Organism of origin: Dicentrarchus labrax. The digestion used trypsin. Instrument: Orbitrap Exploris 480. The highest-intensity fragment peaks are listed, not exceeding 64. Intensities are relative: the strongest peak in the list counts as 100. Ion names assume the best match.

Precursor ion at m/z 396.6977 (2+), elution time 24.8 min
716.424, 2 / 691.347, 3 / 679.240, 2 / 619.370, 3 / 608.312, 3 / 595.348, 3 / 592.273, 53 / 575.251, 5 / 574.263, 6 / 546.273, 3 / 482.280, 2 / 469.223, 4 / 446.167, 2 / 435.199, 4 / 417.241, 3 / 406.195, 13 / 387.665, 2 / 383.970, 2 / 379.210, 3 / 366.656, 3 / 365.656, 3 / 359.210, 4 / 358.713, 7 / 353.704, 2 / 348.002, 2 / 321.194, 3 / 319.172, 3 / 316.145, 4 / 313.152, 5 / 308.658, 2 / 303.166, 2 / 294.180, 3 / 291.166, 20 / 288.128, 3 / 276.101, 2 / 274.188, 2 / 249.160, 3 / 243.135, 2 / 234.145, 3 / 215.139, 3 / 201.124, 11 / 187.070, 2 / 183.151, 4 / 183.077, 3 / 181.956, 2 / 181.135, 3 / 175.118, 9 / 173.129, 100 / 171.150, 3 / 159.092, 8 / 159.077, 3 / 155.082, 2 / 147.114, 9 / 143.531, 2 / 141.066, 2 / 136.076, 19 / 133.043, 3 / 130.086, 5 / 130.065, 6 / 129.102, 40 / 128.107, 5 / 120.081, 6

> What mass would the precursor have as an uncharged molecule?
Neutral mass = 2 × (m/z − 1.00728) = 791.381 Da.

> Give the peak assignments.
y(1)-H2O (129.102), y(1)-NH3 (130.086), y(1) (147.114), Imm-W (159.092), a(2) (173.129), b(2) (201.124), y(2) (234.145), y(5)-NH3^2+ (288.128), y(3) (291.166), a(3) (359.210), y(4) (406.195), int WDGS (446.167), y(5)-H2O (574.263), y(5)-NH3 (575.251), y(5) (592.273), y(6) (691.347)

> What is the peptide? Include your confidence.
TVWDGSK
How sure: almost certain, 99%

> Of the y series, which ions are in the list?
y1, y2, y3, y4, y5 and y6.

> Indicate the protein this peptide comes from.
C-CAP/cofactor C-like domain-containing protein (cap1, A0A8C4HAL0), residues 458 to 464; it is shared, with other genes numbering 1.

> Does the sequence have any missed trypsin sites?
Zero missed sites.